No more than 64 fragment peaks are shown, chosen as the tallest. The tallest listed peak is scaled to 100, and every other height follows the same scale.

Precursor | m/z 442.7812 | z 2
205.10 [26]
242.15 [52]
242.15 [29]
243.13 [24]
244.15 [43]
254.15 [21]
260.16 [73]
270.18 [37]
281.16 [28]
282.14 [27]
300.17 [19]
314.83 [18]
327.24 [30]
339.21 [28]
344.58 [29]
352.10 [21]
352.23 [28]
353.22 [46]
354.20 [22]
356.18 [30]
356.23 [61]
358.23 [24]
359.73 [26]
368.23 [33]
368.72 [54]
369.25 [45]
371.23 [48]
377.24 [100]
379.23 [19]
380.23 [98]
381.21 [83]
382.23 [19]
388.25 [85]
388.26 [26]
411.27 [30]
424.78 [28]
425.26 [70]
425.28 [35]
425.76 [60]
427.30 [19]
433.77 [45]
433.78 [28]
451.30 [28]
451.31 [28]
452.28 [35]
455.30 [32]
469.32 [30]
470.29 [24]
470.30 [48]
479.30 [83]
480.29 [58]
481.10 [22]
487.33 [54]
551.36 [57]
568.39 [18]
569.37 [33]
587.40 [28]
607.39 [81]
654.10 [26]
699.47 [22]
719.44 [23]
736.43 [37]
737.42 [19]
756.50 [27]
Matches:
1) QGLVVKQL (confidence 0.99)
Modified residues: none
Chemical formula: C40H73N11O11
Monoisotopic mass: 883.5491 Da
Bond coverage: 6 of 7
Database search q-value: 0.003
Protein: E3 UFM1-protein ligase 1 (Ufl1, Q8CCJ3)
Residues: 731-738
Protein's organism: Mus musculus
Fragment assignments: 260.16 is y2, 388.25 is y3, 487.33 is y4, 699.47 is y6, 756.50 is y7, 377.24 is b7²⁺, 242.15 is y2-H2O, 243.13 is y2-NH3, 371.23 is y3-NH3, 470.29 is y4-NH3, 569.37 is y5-NH3, 281.16 is b3-H2O, 282.14 is b3-NH3, 380.23 is b4-H2O, 381.21 is b4-NH3, 479.30 is b5-H2O, 480.29 is b5-NH3, 607.39 is b6-H2O, 736.43 is b7-NH3, 368.23 is b7-H2O²⁺, 368.72 is b7-NH3²⁺, 433.78 is parent-H2O²⁺, 327.24 is int VVK, 356.23 is int VKQ, 369.25 is int GLVV, 455.30 is int VVKQ

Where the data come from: The sample was sourced from Mus musculus. Sample conditions: material: plasma; extract: endogenous peptide extract. There was no protease digestion in this experiment. Data were collected on timsTOF HT.